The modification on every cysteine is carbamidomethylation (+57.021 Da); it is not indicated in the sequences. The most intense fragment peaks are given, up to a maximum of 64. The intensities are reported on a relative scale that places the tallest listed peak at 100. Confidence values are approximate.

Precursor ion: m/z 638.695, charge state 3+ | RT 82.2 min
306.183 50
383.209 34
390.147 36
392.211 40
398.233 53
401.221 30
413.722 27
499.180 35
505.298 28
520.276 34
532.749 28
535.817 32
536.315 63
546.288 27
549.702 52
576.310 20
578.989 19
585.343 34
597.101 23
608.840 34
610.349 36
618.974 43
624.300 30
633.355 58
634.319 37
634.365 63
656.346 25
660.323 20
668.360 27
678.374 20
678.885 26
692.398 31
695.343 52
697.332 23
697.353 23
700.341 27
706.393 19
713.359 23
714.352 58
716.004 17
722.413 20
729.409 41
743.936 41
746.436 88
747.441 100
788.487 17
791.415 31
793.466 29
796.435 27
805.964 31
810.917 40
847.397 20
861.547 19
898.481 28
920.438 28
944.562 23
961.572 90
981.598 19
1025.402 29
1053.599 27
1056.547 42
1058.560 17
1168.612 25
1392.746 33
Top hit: SANGVLNGLQTLLQISSAK
P(correct): 90%
Elemental formula: C82H144N24O28
Intensity explained: 24%
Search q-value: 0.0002
Protein: beta-N-acetylhexosaminidase (SAMN05444388_102368, A0A1M5J3F4)
Residues: 115-133
Species: Flavobacterium johnsoniae
Stretches of unproven order: S1-N7, L9-L12, S16-K19
Matched peaks:
  392.211 y4
  505.298 y5
  633.355 y6
  746.436 y7
  656.346 b7
  713.359 b8
  1168.612 b12
  729.409 y7-NH3
  535.817 y10-H2O++
  536.315 y10-NH3++
  678.374 y13-NH3++
  695.343 b8-H2O
  1392.746 b14-NH3

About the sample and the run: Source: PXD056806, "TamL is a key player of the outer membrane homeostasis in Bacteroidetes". Organism: Flavobacterium johnsoniae. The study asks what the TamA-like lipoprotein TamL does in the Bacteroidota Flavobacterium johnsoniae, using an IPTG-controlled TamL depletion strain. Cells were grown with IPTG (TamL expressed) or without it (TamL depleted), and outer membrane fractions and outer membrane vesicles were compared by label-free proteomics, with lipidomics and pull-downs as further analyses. Conditions of this sample: medium: CYE medium. The digest was prepared with trypsin. Tandem mass spectra were obtained on timsTOF Pro.